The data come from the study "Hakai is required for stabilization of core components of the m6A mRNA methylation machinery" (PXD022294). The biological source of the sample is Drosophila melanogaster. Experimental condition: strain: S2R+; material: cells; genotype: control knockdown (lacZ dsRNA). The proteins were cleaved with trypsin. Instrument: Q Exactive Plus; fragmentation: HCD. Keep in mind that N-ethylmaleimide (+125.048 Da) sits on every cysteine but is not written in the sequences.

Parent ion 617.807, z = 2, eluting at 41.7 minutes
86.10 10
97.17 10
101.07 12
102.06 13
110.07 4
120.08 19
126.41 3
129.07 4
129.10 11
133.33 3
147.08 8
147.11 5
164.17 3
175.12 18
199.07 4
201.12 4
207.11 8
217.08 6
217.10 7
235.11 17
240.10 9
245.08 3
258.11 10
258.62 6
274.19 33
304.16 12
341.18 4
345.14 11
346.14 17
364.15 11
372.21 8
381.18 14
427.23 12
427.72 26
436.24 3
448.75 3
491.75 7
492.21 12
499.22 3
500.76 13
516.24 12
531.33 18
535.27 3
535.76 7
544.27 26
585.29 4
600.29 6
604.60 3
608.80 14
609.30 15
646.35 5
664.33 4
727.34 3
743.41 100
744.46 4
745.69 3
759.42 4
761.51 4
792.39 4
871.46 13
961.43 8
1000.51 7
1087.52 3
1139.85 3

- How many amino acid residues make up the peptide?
  Residue count: 10.

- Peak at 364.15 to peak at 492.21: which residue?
  A difference of 128.06 is observed; it matches glutamine (Q), residue mass 128.06.

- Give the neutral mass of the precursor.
  The m/z less the proton mass (1.00728), all multiplied by 2, is 1233.599 Da.

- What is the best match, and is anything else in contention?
  FSEQPDKEVR (very high)

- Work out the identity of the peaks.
  743.41: y6, 274.19: y2, 427.72: y7-NH3^2+, 544.27: y9^2+, 120.08: F immonium, 175.12: y1, 531.33: y4, 235.11: b2, 346.14: b3-H2O, 609.30: precursor-H2O^2+ isotope, 608.80: precursor-H2O^2+, 102.06: E immonium, 500.76: y8^2+, 871.46: y7, 492.21: b4, 427.23: y7-H2O^2+, 101.07: Q immonium, 364.15: b3, 345.14: SEQ internal, 258.11: EQ internal, 240.10: EQ-H2O internal, 372.21: y6^2+, 961.43: b8, 207.11: a2, 491.75: y8-H2O^2+, 217.10: b2-H2O, 535.76: y9-NH3^2+, 1000.51: y8, 217.08: SE internal, 646.35: y5, 341.18: PDK internal, 199.07: SE-H2O internal, 535.27: y9-H2O^2+, 436.24: y7^2+

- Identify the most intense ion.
  The m/z 743.41 peak is y6, meaning the last 6 residues (PDKEVR), charge 1+.

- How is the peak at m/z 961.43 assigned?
  m/z 961.43, ion b8, the first 8 residues (FSEQPDKE), charge 1+.

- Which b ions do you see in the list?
  b2, b3, b4 and b8.

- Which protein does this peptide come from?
  RE51958p (CG6045, Q86NS1), residues 686 to 695 (shared; other genes: 1).